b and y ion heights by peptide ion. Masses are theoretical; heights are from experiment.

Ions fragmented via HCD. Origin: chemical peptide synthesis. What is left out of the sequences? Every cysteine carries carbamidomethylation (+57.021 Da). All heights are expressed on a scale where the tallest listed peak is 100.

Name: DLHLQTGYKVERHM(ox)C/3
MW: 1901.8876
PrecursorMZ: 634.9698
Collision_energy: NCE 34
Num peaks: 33
179.048 29 y1
229.118 5 b2
240.134 1 b4++
310.126 3 y4++
326.084 16 y2
354.687 1 b6++
366.177 100 b3
374.647 1 y5++
383.198 2 b7++
424.181 6 y6++
463.143 6 y3
479.261 16 b4
488.229 7 y7++
528.777 1 b9++
569.760 2 y8++
578.311 3 b10++
598.271 5 y9++
607.320 10 b5
619.244 5 y4
648.795 8 y10++
708.367 2 b6
712.824 9 y11++
720.883 2 b12++
748.286 12 y5
765.389 5 b7
769.366 21 y12++
789.413 2 b13++
837.896 7 y13++
847.355 13 y6
894.438 1 y14++
928.452 4 b8
975.450 4 y7
1056.547 1 b9

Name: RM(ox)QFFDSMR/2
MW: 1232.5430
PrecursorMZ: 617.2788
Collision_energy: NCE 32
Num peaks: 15
175.119 39 y1
304.144 1 b2
306.159 3 y2
393.191 100 y3
464.703 1 b7++
508.218 3 y4
579.271 2 b4
655.287 3 y5
726.339 2 b5
802.355 5 y6
841.366 22 b6
928.398 6 b7
930.414 7 y7
1059.439 4 b8
1077.449 3 y8

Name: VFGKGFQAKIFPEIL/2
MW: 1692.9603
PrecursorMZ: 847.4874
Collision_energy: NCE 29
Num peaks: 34
132.102 4 y1
245.186 26 y2
247.144 22 b2
304.166 10 b3
374.229 2 y3
432.261 8 b4
471.281 100 y4
482.274 2 b9++
489.282 11 b5
529.816 3 y9++
538.816 5 b10++
612.350 13 b11++
618.350 32 y5
636.350 15 b6
660.877 7 b12++
695.908 7 y12++
724.419 21 y13++
725.398 51 b13++
731.434 1 y6
764.409 14 b7
781.940 50 b14++
797.953 12 y14++
835.446 13 b8
859.529 8 y7
930.566 10 y8
963.541 14 b9
1058.625 20 y9
1076.625 30 b10
1205.693 11 y10
1223.693 80 b11
1262.714 22 y11
1390.809 1 y12
1447.831 8 y13
1449.789 9 b13

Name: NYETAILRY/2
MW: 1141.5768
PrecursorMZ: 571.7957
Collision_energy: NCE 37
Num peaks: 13
182.081 5 y1
278.114 31 b2
338.182 17 y2
407.156 21 b3
451.266 32 y3
508.204 1 b4
564.350 38 y4
579.241 1 b5
635.388 46 y5
736.435 100 y6
865.478 98 y7
961.510 1 b8
1028.541 5 y8

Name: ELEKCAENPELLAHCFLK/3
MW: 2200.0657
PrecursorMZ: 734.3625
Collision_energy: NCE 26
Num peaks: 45
147.113 30 y1
243.134 22 b2
260.197 11 y2
352.681 9 y5++
372.177 12 b3
388.200 20 y6++
407.265 9 y3
444.742 23 y7++
487.716 10 b8++
500.271 5 b4
501.284 27 y8++
536.242 7 b9++
567.296 27 y4
600.764 44 b10++
614.331 100 y10++
657.306 28 b11++
660.302 8 b5
671.353 20 y11++
704.355 72 y5
713.848 8 b12++
731.339 8 b6
735.874 9 y12++
749.366 3 b13++
771.393 16 y13++
775.392 99 y6
817.896 5 b14++
851.408 61 y14++
860.382 22 b7
888.476 83 y7
897.911 8 b15++
915.456 29 y15++
971.445 16 b16++
974.425 52 b8
979.977 31 y16++
1001.560 57 y8
1027.987 15 b17++
1036.519 2 y17++
1071.478 2 b9
1130.603 12 y9
1200.520 21 b10
1227.655 23 y10
1313.604 9 b11
1341.698 2 y11
1426.688 3 b12
1497.725 4 b13

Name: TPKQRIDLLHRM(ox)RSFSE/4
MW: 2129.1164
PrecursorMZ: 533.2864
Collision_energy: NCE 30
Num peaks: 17
148.060 27 y1
199.108 19 b2
235.092 11 y2
306.185 3 b5++
327.203 2 b3
362.727 2 b6++
420.240 14 b7++
431.224 3 y10+++
464.719 3 y7++
559.295 3 y13+++
601.981 34 y14+++
625.294 2 y5
644.679 100 y15+++
646.332 26 y10++
677.030 90 y16+++
703.846 3 y11++
760.388 5 y12++

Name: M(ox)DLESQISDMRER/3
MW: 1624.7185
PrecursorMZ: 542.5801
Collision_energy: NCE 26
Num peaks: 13
175.119 17 y1
263.070 24 b2
296.155 12 y4++
376.154 14 b3
397.185 7 y6++
453.727 3 y7++
517.756 7 y8++
561.272 62 y9++
591.303 4 y4
625.793 100 y10++
682.335 71 y11++
739.849 38 y12++
1035.430 2 b9

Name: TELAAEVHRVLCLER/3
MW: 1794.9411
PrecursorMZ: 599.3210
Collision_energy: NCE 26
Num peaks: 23
175.119 2 y1
231.098 40 b2
344.182 10 b3
415.219 3 b4
473.269 2 y7++
486.256 1 b5
504.267 1 b9++
541.798 5 y8++
553.801 1 b10++
577.276 1 y4
591.332 7 y9++
610.343 1 b11++
615.298 1 b6
655.854 12 y10++
690.359 1 b12++
690.360 1 y5
691.372 34 y11++
714.367 1 b7
726.891 64 y12++
783.433 100 y13++
789.429 1 y6
811.422 1 b14++
847.954 6 y14++

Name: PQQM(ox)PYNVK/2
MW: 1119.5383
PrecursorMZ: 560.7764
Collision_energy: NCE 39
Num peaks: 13
147.113 79 y1
226.119 100 b2
246.181 25 y2
354.177 49 b3
360.224 30 y3
501.213 50 b4
523.287 15 y4
598.265 6 b5
620.340 84 y5
761.329 5 b6
767.376 10 y6
875.372 5 b7
895.434 7 y7

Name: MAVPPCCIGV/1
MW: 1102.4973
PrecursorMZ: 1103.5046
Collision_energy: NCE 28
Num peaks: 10
203.085 1 b2
302.153 1 b3
399.206 1 b4
656.289 1 b6
705.306 4 y6
802.359 100 y7
816.320 3 b7
901.427 5 y8
929.404 5 b8
986.426 1 b9

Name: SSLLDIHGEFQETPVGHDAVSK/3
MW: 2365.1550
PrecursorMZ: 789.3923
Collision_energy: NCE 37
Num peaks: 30
147.113 32 y1
175.071 34 b2
234.145 52 y2
288.155 31 b3
328.672 5 y6++
333.213 9 y3
357.182 11 y7++
401.239 9 b4
404.250 25 y4
406.717 5 y8++
455.243 37 y9++
505.767 4 y10++
516.266 29 b5
519.277 32 y5
550.275 5 b10++
629.350 6 b6
656.336 20 y6
713.358 76 y7
766.409 23 b7
812.426 28 y8
823.431 12 b8
869.413 6 y16++
909.479 100 y9
924.450 11 b17++
952.473 31 b9
1010.527 18 y10
1099.542 22 b10
1139.569 8 y11
1227.600 17 b11
1356.643 12 b12

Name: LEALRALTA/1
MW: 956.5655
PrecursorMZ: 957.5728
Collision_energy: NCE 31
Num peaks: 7
243.134 13 b2
314.171 40 b3
427.255 11 b4
583.356 59 b5
715.446 100 y7
767.477 19 b7
868.525 24 b8

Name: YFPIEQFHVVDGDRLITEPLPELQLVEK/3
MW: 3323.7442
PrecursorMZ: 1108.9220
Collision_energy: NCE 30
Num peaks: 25
147.113 49 y1
276.155 74 y2
311.139 95 b2
375.224 66 y3
408.192 37 b3
478.277 11 y8++
488.308 53 y4
616.366 15 y5
729.451 16 y6
889.525 14 y15++
955.546 100 y8
975.549 81 y17++
1062.504 18 b8
1080.542 20 b18++
1082.597 67 y19++
1132.131 12 y20++
1161.573 16 b9
1165.683 68 y10
1185.610 20 b20++
1200.660 75 y21++
1274.194 62 y22++
1298.658 19 b22++
1395.773 34 y12
1402.745 19 y24++
1507.813 32 y26++